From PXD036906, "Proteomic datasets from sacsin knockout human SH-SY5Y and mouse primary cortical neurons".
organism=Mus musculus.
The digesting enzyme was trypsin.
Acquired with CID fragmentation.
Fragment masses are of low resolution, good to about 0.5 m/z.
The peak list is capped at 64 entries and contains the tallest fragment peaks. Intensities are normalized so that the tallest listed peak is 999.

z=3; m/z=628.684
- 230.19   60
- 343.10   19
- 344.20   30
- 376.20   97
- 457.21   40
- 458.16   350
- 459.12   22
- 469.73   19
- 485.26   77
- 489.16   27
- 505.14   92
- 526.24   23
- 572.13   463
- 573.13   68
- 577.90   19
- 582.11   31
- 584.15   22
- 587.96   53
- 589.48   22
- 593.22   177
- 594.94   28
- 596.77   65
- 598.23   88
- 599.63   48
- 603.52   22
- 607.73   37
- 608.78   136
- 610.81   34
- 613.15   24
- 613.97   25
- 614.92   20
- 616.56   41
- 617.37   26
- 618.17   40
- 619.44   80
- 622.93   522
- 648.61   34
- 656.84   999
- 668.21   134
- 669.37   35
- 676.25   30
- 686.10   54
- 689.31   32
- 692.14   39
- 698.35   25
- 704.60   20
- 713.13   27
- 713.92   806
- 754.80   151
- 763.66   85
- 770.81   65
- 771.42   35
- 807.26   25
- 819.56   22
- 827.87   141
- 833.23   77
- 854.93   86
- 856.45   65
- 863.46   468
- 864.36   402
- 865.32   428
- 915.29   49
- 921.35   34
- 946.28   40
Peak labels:
  376.20 y1
  505.14 y2
  668.21 y3
  526.24 y6^2
  656.84 y8^2
  713.92 y9^2
  770.81 y10^2
  344.20 b1
  457.21 b2
  572.13 b3
  833.23 b5
  946.28 b6
  608.78 b8^2
  754.80 b10^2
  807.26 y4-NH3
  622.93 p-H2O^3
  573.13 b3+i
  669.37 y3+i
Call: [+229.1629]-NIDNFLNRYEK[+229.1629] (0.99)
Modifications: a TMT 6/10/11-plex tag on the N-terminus and a TMT 6/10/11-plex tag on K11; Matched intensity: 52%; Bond coverage: 8 of 10; Source protein: Rho-associated protein kinase 2 (Rock2, P70336); Location: 67-77; Organism: Mus musculus; Neutral mass: 1883.030 Da; Residues whose order the peaks leave open: N4-F5, N7-R8